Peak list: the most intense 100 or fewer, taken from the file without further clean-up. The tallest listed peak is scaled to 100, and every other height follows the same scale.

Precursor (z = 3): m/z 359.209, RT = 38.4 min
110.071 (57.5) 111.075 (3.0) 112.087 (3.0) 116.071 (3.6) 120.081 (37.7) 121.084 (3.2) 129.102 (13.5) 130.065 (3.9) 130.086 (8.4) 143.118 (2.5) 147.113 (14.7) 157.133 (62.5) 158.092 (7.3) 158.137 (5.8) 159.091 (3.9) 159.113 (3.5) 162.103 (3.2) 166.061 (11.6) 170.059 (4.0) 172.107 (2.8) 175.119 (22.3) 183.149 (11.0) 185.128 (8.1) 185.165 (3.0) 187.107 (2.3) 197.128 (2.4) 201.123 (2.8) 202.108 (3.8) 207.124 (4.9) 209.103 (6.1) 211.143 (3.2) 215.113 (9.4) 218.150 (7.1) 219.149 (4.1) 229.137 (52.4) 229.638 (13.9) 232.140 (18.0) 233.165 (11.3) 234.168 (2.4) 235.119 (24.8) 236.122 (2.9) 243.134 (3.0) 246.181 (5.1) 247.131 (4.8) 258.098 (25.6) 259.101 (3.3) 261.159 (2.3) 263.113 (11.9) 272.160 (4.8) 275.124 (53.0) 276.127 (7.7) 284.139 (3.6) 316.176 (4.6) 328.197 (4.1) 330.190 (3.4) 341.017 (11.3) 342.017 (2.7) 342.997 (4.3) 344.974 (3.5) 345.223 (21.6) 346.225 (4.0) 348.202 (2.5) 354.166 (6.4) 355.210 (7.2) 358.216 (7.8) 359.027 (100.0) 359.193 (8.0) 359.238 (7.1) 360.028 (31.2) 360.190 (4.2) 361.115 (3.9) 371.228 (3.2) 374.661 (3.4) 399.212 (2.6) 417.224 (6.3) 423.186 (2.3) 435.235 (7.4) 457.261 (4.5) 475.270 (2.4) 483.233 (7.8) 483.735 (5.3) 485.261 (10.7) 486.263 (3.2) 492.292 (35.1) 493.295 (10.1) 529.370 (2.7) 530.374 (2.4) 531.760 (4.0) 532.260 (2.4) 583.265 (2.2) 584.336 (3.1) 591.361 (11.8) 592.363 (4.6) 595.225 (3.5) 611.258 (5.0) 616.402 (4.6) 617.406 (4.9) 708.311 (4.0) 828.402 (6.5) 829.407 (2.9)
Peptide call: HHPLVFIGR, 0.99
Theoretical neutral mass: 1074.6087 Da
Bonds covered: 6 of 8
Measured neutral mass: 1074.605 Da
Order not shown by the fragments: P3-L4
Fragment ions:
ion	m/z
imm(H)	110.071
b2	275.124
imm(F)	120.081
y4	492.292
y1	175.119
y3	345.223
y2	232.140
y5	591.361
b4	485.261
y4 isotope	493.295
y2-NH3	215.113
b2 isotope	276.127
y1-NH3	158.092
b3-H2O	354.166
a2	247.131
y5 isotope	592.363
y3-NH3	328.197
y3 isotope	346.225
b4 isotope	486.263
imm(F) isotope	121.084
b4^2	243.134
imm(R-NH3)	112.087
imm(H) isotope	111.075
internal HPL	348.202
y4-NH3	475.270

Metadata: Protease for the digest: trypsin. MS2 spectra: HCD, acquired on Q Exactive HF.